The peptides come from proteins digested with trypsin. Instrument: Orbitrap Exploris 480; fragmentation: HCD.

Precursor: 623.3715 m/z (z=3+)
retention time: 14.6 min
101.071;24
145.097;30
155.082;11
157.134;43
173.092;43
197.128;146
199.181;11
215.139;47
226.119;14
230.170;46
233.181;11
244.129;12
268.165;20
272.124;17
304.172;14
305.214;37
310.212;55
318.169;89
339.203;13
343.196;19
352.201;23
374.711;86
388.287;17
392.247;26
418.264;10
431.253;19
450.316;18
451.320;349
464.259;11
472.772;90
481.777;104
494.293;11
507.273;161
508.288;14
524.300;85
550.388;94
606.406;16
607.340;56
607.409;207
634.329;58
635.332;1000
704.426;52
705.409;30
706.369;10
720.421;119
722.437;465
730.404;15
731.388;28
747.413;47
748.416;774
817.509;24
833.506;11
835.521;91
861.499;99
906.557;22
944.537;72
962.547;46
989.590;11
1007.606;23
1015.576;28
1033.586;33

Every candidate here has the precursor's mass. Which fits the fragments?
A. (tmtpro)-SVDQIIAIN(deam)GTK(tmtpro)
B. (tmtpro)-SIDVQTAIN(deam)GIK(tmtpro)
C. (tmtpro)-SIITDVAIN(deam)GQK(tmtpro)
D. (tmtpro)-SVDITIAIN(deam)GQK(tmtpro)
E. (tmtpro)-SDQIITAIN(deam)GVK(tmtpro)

E
b and y ions with a match: 2 for A, 2 for B, 2 for C, 2 for D and 15 for E.

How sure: firm
Peak labels:
635.332,b_3
748.416,b_4
722.437,y_4
451.320,y_1
607.409,y_3
507.273,b_2
197.128,IT-H2O internal
720.421,a_4
861.499,b_5
550.388,y_2
835.521,y_5
944.537,b_6-H2O
607.340,a_3
704.426,y_4-H2O
215.139,IT internal
962.547,b_6
173.092,TA internal
305.214,tag ion
1033.586,b_7
705.409,y_4-NH3
145.097,TA-CO internal
1015.576,b_7-H2O
731.388,b_4-NH3
392.247,b_1
101.071,imm(Q)
1007.606,y_7
906.557,y_6
272.124,N(deam)GV internal
730.404,b_4-H2O
833.506,a_5
989.590,y_7-H2O
155.082,TA-H2O internal
418.264,y_5(2+)